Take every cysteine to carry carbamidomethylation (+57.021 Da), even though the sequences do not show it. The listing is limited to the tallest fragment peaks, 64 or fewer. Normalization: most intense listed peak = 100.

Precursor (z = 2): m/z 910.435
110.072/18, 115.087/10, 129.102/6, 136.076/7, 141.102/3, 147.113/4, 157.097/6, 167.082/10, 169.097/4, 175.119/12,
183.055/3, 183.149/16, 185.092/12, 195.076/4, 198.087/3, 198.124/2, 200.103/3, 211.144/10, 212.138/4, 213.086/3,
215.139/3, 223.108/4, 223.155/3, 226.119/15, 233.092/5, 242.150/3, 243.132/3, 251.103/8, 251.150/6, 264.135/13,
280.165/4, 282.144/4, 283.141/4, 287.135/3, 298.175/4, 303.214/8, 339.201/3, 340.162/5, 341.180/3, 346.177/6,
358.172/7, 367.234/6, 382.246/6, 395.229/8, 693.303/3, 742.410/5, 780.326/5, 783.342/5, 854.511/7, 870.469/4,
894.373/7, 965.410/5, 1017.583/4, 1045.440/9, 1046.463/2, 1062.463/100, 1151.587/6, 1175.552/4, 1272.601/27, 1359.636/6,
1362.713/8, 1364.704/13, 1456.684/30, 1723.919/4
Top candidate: YSIPSPLPANSSMNGER (confidence 99%)
Elemental formula: C77H122N22O27S; Calculated monoisotopic mass: 1818.8570 Da; Matched intensity: 64%; Bond coverage: 11 of 16; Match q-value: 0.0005; Neutral mass: 1818.855 Da; Residues whose order the peaks leave open: Y1-S2, S12-E16
Fragment annotation:
  136.076 imm Y
  141.102 int(PA-CO)
  157.097 int(PS-CO)
  167.082 int(PS-H2O)
  169.097 int(PA)
  175.119 y1
  183.149 int(IP-CO)
  185.092 int(PS)
  211.144 int(IP)
  223.108 a2
  233.092 b2-H2O
  251.103 b2
  264.135 int(PSP-H2O)
  280.165 int(SIP-H2O)
  282.144 int(PSP)
  283.141 int(PAN)
  287.135 y2-NH3
  298.175 int(SIP)
  346.177 b3-H2O
  395.229 int(IPSP)
  693.303 y6
  780.326 y7
  894.373 y8
  965.410 y9
  1045.440 y10-NH3
  1062.463 y10
  1175.552 y11
  1272.601 y12
  1359.636 y13
  1456.684 y14

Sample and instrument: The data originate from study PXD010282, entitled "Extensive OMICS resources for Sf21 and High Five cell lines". The study's record names Spodoptera frugiperda and Trichoplusia ni. Conditions of this sample: strain: Sf21; material: cells; extract: tryptic peptides, high pH reversed-phase prefractionated; method: MaxQuant Andromeda peak list, HCD FTMS. Digestion: trypsin. Where isotope peaks gave a fragment's charge, it was converted to its singly charged m/z.